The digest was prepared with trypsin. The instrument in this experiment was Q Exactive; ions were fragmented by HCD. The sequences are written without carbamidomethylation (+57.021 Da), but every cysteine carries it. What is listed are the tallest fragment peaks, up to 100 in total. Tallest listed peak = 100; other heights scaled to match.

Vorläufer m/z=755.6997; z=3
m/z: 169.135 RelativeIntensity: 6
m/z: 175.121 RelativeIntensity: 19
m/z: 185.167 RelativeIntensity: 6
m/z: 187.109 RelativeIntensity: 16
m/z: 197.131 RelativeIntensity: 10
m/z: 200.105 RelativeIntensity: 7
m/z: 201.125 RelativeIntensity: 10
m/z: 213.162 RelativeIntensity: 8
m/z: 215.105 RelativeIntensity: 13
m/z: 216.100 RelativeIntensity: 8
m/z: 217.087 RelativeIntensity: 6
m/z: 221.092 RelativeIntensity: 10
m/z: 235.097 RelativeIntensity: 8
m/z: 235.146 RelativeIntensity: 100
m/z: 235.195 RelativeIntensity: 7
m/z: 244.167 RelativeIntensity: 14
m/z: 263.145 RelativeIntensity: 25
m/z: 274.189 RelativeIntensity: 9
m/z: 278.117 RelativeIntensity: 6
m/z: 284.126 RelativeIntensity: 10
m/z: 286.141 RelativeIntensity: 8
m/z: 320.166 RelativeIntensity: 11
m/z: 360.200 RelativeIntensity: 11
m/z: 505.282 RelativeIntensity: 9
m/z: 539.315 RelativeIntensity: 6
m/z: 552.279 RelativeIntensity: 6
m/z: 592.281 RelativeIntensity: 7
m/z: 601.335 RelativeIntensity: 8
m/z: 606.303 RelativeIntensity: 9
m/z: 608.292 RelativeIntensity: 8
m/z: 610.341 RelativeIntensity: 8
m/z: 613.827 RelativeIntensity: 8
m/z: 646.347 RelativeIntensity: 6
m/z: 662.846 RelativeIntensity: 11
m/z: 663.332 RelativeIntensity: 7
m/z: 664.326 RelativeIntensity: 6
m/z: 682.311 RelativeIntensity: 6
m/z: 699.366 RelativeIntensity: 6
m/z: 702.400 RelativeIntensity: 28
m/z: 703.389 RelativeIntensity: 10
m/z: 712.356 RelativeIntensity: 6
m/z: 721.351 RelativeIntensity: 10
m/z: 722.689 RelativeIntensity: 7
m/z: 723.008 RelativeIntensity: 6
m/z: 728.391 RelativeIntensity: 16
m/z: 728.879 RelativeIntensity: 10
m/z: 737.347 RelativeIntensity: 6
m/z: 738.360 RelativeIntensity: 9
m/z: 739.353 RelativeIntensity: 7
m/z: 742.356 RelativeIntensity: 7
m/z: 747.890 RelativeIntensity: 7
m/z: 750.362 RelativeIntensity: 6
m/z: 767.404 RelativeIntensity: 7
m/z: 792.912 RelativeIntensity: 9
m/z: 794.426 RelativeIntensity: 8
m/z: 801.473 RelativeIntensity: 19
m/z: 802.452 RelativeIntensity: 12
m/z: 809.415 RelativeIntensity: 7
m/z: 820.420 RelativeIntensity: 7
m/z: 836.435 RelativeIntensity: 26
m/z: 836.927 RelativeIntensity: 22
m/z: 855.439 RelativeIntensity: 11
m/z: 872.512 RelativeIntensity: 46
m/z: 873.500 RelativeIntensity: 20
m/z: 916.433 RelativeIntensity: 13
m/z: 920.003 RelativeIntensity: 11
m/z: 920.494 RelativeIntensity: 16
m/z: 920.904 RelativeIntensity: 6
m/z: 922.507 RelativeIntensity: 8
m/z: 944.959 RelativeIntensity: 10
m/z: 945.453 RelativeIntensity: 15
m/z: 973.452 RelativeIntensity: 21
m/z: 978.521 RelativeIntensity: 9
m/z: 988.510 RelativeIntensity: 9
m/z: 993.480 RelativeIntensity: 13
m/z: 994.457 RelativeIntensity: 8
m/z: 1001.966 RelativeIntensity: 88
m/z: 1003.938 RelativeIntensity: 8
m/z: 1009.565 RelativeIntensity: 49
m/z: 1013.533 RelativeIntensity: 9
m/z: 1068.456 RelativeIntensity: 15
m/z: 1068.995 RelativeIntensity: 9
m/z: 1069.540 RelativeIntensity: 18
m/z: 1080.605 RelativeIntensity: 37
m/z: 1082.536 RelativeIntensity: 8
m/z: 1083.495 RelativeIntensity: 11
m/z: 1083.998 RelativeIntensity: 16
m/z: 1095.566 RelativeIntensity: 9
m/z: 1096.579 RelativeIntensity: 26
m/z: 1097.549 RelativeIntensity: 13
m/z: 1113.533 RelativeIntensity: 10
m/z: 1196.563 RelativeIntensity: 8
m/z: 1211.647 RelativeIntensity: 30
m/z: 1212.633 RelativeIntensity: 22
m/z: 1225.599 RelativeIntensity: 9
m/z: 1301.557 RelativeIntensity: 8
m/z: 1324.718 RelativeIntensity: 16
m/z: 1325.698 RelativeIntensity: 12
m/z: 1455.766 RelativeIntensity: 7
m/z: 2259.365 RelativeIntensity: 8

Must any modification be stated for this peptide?
None to report.

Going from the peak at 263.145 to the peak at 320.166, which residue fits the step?
The residue mass of glycine (G) is 57.021, which matches the gap of 57.021.

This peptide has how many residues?
21 residues long.

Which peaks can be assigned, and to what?
a2: 235.146
y19++: 1001.966
y9: 1009.565
y8: 872.512
y10: 1080.605
y11: 1211.647
y6: 702.400
y15++: 836.435
b2: 263.145
y18++: 973.452
y7: 801.473
y1: 175.121
y20++ iso1: 1083.998
y12: 1324.718
y13++: 728.391
y17++ iso1: 945.453
y16++: 916.433
y19-NH3++: 993.480
y20++: 1083.495
b3: 320.166
y3: 360.200
int(YG): 221.092
y17++: 944.959
int(VT): 201.125
y9++: 505.282
y14++: 792.912
y5: 601.335
y13: 1455.766
int(YGG): 278.117

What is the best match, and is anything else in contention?
VYGGGCSEMLMAHAVTQLANR
Certainty: 0.99
Other contenders: none